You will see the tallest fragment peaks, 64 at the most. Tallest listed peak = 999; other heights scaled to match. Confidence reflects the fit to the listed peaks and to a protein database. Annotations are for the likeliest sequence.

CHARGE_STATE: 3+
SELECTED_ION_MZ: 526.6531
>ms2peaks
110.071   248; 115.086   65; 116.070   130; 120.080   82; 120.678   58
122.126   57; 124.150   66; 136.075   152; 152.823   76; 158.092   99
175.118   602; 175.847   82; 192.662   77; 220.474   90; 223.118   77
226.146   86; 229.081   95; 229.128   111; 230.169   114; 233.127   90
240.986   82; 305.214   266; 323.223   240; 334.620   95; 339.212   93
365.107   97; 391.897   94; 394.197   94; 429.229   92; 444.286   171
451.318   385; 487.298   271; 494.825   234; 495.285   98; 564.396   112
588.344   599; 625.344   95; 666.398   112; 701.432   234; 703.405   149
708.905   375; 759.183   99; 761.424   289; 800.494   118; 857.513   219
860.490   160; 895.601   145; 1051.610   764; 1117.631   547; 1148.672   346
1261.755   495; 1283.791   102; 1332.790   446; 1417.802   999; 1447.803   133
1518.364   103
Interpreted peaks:
y1: 175.118
y5: 487.298
y6: 588.344
y7: 701.432
y8: 800.494
y9: 857.513
y11: 1117.631
b8: 1148.672
b9: 1261.755
b10: 1332.790
y1-NH3: 158.092
y2-NH3: 229.128
b4-NH3: 761.424
b5-NH3: 860.490
Imm-Y: 136.075
whole tag: 305.214
Suggested sequence: (tmtpro)-RPYGVITGLAAR (high)
Elemental formula: C65[13C]7H121N19[15N]2O18; Monoisotopic mass: 1576.9374 Da; Error: +0.0 ppm; Share of listed intensity explained: 43%; Backbone bonds with an ion: 10 of 11; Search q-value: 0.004; Observed mass: 1576.937 Da

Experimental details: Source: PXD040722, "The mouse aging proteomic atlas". This sample is of Mus musculus origin. The sample: strain: C57BL/6J; genotype: wild type; mixed in run: ages 6, 15, 24 and 30 months. Digestion enzyme: trypsin. Recorded on Orbitrap Fusion Lumos.